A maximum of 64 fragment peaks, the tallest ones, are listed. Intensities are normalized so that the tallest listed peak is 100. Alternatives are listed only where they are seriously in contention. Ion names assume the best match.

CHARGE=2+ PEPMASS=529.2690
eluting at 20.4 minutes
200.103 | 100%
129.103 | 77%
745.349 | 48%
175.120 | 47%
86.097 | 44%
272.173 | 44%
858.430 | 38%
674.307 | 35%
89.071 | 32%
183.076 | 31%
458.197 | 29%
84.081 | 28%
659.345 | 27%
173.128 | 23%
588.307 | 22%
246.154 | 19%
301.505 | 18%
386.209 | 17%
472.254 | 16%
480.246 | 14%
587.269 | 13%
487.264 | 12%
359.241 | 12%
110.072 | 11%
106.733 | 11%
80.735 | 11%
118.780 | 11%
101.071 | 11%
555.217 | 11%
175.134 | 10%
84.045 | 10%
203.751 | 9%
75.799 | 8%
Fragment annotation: y1 = 175.120, y2 = 272.173, y4 = 472.254, y5 = 587.269, y6 = 674.307, y7 = 745.349, y8 = 858.430, b2 = 200.103, b2-NH3 = 183.076, immonium E-H2O = 84.045, immonium L/I = 86.097, immonium Q = 101.071
Peptide matches: {"AQIASDAEPR": "confident, 99%"}
Mods: none
Monoisotopic mass: 1056.5200 Da
Backbone bonds with an ion: 7 of 9
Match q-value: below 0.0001
Observed mass: 1056.523 Da

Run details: The sample under study is from Streptomyces peucetius subsp. caesius. Digestion enzyme: trypsin. Instrument: Q Exactive HF, HCD.